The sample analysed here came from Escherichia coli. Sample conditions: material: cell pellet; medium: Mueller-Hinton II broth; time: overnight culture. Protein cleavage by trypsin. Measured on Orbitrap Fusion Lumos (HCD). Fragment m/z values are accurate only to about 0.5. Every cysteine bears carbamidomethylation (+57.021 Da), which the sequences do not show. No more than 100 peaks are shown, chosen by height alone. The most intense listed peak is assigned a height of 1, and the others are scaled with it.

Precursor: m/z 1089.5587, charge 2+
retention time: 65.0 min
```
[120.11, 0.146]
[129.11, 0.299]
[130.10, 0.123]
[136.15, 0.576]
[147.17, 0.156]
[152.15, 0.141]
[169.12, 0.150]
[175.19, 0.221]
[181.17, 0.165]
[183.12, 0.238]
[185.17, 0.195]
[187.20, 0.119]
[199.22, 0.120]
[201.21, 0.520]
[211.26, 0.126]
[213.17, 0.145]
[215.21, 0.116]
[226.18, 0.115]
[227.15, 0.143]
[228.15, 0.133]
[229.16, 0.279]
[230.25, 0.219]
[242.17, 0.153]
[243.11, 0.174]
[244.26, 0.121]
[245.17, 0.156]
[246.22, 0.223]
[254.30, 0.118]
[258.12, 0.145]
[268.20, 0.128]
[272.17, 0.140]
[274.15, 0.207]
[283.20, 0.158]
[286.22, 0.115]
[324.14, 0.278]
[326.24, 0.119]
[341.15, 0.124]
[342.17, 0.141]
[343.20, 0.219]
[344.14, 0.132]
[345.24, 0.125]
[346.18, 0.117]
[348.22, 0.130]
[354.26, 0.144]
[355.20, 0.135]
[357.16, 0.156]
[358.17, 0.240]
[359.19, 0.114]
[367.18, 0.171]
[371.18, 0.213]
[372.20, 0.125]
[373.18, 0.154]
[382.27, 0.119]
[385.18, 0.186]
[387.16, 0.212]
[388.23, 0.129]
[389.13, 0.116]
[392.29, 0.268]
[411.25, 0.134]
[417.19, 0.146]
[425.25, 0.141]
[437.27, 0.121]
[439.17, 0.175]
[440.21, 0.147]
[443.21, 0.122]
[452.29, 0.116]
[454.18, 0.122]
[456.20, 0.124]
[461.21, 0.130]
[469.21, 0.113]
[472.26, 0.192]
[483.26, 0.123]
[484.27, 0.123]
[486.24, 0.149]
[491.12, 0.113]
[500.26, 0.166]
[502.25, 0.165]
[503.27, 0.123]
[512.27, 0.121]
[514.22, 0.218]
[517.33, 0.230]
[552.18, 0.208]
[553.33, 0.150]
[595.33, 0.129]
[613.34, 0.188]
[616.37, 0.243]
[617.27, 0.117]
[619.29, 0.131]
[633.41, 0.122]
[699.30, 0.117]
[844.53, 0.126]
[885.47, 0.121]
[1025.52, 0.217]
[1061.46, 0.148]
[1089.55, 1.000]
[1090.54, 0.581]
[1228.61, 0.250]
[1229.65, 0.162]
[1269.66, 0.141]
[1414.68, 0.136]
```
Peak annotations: y1-H2O 129.11, immonium Y 136.15, y1 147.17, a2 201.21, b2 229.16, y2 246.22, y3 345.24, b3 392.29, y5-NH3 500.26, y5 517.33, b4 552.18, y6 616.37, y6 iso1 617.27, y8 844.53, y12 1228.61, y12 iso1 1229.65, y14 1414.68
Best hit: LDYCLVGEPSSIEVVGDVVK
Confidence in the match: 0.99
Modified residues: only the fixed ones; Calculated monoisotopic mass: 2177.0926 Da; Bond coverage: 11 of 19; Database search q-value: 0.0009; Species: Escherichia coli; Stretches of unproven order: L1-D2, L5-V6, G7-E8, P9-I12, E13-V14, G16-D17